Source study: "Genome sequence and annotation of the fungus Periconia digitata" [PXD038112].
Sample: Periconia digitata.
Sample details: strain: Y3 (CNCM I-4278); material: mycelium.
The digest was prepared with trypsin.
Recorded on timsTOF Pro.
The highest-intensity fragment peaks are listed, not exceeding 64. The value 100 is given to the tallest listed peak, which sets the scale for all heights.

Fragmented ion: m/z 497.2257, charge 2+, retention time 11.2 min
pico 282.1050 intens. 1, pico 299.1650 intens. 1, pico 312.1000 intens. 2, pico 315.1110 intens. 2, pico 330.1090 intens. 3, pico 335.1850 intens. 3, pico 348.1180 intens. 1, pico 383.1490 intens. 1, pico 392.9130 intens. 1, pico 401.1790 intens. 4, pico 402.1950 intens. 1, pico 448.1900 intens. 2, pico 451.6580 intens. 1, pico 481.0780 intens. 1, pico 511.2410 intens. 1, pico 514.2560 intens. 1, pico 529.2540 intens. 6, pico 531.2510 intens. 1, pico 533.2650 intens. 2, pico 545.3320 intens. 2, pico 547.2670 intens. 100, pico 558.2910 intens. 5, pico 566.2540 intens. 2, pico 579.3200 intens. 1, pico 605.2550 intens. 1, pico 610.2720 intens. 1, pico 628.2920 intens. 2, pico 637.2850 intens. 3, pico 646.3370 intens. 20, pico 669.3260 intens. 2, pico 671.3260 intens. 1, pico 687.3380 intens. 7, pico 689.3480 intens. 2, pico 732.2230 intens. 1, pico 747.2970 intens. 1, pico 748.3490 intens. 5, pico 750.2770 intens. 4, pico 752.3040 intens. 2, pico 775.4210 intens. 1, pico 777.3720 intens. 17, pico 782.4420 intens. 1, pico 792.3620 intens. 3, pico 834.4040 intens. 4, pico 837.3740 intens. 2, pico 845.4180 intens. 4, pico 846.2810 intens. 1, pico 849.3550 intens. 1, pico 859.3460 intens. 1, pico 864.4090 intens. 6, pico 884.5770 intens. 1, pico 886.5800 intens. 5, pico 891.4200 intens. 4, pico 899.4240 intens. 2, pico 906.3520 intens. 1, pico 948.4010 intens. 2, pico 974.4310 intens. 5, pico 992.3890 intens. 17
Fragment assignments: {"y3": 335.1850, "y5": 547.2670, "y6": 646.3370, "y7": 777.3720, "y8": 864.4090, "b3": 348.1180, "y5-H2O": 529.2540, "b3-H2O": 330.1090}
Sequence: ESMVPDSTK
Conf.: 0.98
Could also be: none close
Modifications: none
Formula: C40H68N10O17S
Calculated monoisotopic mass: 992.4485 Da
Backbone bonds with an ion: 5 of 8
Source protein: Uncharacterized protein (PDIGIT_LOCUS11894, A0A9W4UML8)
Taxon: Periconia digitata
Observed mass: 992.437 Da